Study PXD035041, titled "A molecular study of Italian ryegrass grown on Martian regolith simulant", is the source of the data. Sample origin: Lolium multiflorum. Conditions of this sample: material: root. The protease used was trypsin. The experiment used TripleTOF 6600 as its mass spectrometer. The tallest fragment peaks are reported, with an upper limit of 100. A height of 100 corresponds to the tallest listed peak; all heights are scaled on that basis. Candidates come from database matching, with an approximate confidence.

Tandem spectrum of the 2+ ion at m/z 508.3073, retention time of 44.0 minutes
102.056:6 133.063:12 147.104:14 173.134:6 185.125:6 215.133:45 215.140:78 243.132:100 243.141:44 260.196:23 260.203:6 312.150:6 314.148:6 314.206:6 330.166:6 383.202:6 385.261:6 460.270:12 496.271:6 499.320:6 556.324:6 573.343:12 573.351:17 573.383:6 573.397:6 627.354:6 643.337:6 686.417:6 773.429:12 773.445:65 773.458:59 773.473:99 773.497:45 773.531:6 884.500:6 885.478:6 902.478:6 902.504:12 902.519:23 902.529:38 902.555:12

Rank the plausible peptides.
LESLLAELK 0.99

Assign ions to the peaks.
243.132 is b2 | 773.473 is y7 | 215.140 is a2 | 260.196 is y2 | 902.519 is y8 | 573.351 is y5 | 460.270 is y4 | 102.056 is E immonium | 185.125 is internal-LA | 312.150 is b3-H2O | 314.206 is internal-SLL | 330.166 is b3 | 556.324 is b5 | 627.354 is b6 | 686.417 is y6 | 884.500 is y8-H2O | 885.478 is y8-NH3

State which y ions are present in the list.
y2, y4, y5, y6, y7 and y8.

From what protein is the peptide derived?
60S acidic ribosomal protein P2 (QYE76_014453, A0AAD8X5U2), residues 39 to 47.